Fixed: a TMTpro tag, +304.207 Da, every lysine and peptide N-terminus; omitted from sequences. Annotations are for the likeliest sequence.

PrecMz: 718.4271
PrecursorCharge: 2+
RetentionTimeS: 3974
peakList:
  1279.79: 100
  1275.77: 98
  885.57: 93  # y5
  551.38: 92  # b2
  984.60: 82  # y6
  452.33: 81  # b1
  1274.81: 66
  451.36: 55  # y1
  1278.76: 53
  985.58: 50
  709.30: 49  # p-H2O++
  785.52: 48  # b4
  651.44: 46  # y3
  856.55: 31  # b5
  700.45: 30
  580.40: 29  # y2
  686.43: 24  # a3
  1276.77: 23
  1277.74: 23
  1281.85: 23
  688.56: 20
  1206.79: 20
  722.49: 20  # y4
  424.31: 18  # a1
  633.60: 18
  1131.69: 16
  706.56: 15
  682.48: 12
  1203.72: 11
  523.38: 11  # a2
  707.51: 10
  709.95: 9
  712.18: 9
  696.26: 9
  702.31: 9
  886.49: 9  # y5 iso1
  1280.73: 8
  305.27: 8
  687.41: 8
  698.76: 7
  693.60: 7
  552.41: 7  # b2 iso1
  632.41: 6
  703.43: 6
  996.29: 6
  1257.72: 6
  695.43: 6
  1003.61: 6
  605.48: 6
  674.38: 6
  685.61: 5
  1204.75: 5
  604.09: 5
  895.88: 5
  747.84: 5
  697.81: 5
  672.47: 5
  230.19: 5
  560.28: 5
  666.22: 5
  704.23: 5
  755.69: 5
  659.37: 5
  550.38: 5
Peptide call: FVYAAEK (secure)
Mods: only the fixed ones; Chemical formula: C56[13C]14H108N10[15N]4O17; Monoisotopic mass: 1434.8368 Da; Precursor mass error: +2.0 ppm; Share of listed intensity explained: 47%; Bond coverage: 6 of 6; From protein: Larval serum protein 1 gamma chain (Lsp1gamma, P11997); Location: 172-178; Species: Drosophila melanogaster; Precursor neutral mass: 1434.840 Da

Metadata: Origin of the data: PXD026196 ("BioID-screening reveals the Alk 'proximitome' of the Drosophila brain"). The biological material was derived from Drosophila melanogaster. Sample details: material: larval brain; extract: streptavidin pull-down of biotinylated proteins. The proteins were cleaved with trypsin. Note that the data were acquired on Orbitrap Fusion Lumos with CID fragmentation. Fragments were measured at unit resolution, so match them within 0.5 m/z.